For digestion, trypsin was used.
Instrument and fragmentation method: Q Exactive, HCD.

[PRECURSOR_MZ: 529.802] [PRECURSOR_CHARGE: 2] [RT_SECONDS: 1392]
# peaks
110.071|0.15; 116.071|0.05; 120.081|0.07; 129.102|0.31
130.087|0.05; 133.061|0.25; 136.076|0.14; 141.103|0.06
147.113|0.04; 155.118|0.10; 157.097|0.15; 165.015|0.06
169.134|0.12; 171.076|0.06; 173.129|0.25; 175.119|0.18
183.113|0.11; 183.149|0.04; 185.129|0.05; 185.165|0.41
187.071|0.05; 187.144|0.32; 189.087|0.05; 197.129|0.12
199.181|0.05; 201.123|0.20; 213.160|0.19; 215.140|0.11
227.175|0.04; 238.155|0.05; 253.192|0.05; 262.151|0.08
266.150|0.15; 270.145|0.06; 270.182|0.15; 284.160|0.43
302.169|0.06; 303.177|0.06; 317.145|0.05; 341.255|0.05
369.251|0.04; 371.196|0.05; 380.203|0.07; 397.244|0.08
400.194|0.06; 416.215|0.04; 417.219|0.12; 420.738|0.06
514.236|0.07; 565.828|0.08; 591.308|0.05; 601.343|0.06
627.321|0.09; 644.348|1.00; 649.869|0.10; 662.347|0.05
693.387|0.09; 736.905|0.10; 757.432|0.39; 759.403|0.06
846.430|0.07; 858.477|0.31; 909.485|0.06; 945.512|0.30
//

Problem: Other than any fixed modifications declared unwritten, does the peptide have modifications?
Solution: No, none.

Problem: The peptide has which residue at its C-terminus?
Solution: It is arginine (R).

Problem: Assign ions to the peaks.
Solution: 175.119 = y1 +R | 303.177 = y2 +Q | 417.219 = y3 +N | 644.348 = y5 +LN | 757.432 = y6 +L | 858.477 = y7 +T | 945.512 = y8 +S | 201.123 = b2 +LS | 302.169 = b3 +T | 400.194 = y3-NH3 | 514.236 = y4-NH3 | 627.321 = y5-NH3 | 420.738 = y7-H2O^2 | 183.113 = b2-H2O | 284.160 = b3-H2O | 397.244 = b4-H2O | 173.129 = a2 | 171.076 = int. ST-H2O | 187.144 = int. TL-CO | 189.087 = int. ST | 197.129 = int. TL-H2O | 199.181 = int. LL-CO | 215.140 = int. TL | 227.175 = int. LL

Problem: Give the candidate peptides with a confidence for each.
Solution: LSTLLNNQR
Conf.: 99%

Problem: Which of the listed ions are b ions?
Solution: b2 and b3.

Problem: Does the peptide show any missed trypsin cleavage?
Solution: The peptide contains none.